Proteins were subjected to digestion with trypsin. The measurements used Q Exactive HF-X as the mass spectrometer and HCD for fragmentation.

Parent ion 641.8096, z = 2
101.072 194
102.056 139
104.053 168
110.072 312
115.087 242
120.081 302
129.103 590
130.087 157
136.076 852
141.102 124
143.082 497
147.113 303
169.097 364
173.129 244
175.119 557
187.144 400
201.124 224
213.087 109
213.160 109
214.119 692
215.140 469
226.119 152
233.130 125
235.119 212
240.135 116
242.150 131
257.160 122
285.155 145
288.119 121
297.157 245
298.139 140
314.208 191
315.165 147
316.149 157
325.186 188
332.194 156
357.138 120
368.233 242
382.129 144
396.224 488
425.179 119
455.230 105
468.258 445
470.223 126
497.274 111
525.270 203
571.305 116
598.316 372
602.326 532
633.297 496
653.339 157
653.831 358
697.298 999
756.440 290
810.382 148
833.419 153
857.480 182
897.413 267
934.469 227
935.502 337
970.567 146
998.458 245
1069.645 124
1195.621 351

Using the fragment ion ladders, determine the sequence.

The precursor at m/z 641.8096 with charge 2+ has a neutral mass of 1281.605 Da.

The y series goes from the C-terminus, and its starting value is water plus a proton (19.018):
y1 175.119: +156.101 = R
y? 697.298: +522.179 = residues not identified by this step
y? 810.382: +113.084 = L/I
y? 897.413: +87.031 = S
y? 998.458: +101.045 = T
From the final y ion to the full peptide (MH+): 284.15 = a gap that fits Q + R (order open)

Reading the b ions from the N-terminus, with a proton (1.007) as the start:
b2 143.082: +142.075 = perhaps A + A
b3 214.119: +71.037 = A
b4 285.155: +71.036 = A

What the steps support is (142.075 Da)AATSL(522.179 Da)R; they leave the rest open. Mass does not tell L from I, so L stands for either.

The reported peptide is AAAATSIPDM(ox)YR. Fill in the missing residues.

- AA: calculated 142.074, observed 142.075
- PDM(ox)Y: calculated 522.178, observed 522.179
Whole peptide: calculated 1281.602 Da, measured 1281.605.

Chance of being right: 0.99
Fragment annotation: 104.053 -> Imm-M, 115.087 -> a2, 136.076 -> Imm-Y, 143.082 -> b2, 175.119 -> y1, 214.119 -> b3, 257.160 -> a4, 285.155 -> b4, 315.165 -> internal AAAT, 455.230 -> b6-H2O, 633.297 -> precursor-NH3²⁺, 697.298 -> y5, 810.382 -> y6, 833.419 -> y7-CH4SO, 897.413 -> y7, 934.469 -> y8-CH4SO, 998.458 -> y8
Probably mixed in: LSDATLQPYPHVPKSDR [z=3] - 201.124 -> b2, 316.149 -> b3, 602.326 -> y5, 935.502 -> y8, 1195.621 -> y10